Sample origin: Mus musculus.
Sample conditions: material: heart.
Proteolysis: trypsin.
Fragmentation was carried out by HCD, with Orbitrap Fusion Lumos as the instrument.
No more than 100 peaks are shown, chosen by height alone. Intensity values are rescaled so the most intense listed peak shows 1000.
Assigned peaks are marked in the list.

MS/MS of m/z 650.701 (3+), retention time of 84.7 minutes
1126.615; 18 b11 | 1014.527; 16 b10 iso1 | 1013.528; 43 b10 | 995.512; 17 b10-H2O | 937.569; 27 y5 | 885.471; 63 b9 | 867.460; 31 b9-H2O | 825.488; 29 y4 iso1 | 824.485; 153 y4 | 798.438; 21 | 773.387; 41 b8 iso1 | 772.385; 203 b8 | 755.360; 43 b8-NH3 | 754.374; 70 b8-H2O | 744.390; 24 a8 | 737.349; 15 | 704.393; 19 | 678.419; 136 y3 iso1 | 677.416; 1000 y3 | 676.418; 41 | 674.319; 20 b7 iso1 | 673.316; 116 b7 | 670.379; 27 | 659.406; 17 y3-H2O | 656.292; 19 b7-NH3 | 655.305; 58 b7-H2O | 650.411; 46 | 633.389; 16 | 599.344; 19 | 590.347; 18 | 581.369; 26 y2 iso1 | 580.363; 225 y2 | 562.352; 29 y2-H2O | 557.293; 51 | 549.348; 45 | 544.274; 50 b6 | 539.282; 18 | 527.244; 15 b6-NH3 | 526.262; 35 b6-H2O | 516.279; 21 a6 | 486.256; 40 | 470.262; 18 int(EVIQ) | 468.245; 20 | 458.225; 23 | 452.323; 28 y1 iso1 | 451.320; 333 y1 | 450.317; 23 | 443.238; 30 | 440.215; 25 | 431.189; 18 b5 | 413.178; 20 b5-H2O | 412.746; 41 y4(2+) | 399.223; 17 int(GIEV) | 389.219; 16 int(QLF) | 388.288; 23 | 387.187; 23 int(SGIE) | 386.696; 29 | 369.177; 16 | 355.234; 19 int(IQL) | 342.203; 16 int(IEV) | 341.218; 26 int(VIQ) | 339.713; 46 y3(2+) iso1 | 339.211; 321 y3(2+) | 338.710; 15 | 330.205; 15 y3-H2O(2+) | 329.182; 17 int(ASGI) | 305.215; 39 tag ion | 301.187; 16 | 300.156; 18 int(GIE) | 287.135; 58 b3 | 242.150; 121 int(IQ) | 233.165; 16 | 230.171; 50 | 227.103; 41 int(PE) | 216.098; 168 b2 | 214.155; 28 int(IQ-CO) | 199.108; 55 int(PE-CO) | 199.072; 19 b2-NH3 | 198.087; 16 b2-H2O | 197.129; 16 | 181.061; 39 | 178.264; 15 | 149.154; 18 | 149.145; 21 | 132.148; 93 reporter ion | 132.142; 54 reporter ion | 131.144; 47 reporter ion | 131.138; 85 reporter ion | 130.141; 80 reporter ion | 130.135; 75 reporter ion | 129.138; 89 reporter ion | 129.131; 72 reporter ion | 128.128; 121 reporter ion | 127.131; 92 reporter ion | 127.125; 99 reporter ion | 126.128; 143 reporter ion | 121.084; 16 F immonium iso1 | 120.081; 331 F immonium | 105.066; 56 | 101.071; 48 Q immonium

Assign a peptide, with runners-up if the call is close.
  SQASGIEVIQLFPEK(tmtpro) (0.99)

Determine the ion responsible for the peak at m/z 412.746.
Ion y4(2+) is the peak at m/z 412.746: the last 4 residues (FPEK), charge 2+.

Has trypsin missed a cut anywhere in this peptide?
None were missed.